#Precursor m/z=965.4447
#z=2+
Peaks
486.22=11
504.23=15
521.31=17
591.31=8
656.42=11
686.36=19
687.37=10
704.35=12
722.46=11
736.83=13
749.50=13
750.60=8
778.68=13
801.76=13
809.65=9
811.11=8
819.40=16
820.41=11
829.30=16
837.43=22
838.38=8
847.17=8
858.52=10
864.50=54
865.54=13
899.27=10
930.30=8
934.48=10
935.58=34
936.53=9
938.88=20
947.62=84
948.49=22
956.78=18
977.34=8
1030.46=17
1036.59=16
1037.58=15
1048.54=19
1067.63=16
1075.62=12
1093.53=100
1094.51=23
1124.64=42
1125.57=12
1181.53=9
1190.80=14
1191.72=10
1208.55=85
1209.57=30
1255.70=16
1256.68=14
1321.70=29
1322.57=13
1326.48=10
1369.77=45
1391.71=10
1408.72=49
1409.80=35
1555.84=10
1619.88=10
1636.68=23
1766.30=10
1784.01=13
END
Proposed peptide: DGTTFSLDGTADNNNLFK
Confidence: near certain
Other candidates: none found
Formula: C82H124N22O32
Calculated mass: 1928.8752 Da
Error: -0.2 ppm
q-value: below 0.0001
Observed mass: 1928.875 Da
Order not shown by the fragments: D1-T4, N15-L16
Explained peaks:
521.31  y4
749.50  y6
864.50  y7
935.58  y8
1036.59  y9
1093.53  y10
1208.55  y11
1321.70  y12
1408.72  y13
1555.84  y14
778.68  y14^2+
722.46  b7
837.43  b8
1181.53  b12
1636.68  b16
1784.01  b17
847.17  y7-17
1075.62  y10-18
504.23  b5-18
591.31  b6-18
704.35  b7-18
819.40  b8-18
977.34  b10-18
1048.54  b11-18
1619.88  b16-17
1391.71  b14-18 or y13-17
956.78  prec-18^2+
750.60  y6 13C
838.38  b8 13C
865.54  y7 13C
936.53  y8 13C
1094.51  y10 13C
1209.57  y11 13C
1322.57  y12 13C
1409.80  y13 13C

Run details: The study covers Bathymodiolus thermophilus and Bathymodiolus azoricus. The sample: material: gill tissue. The peptides result from digestion with trypsin. Fragment masses are of low resolution, good to about 0.5 m/z.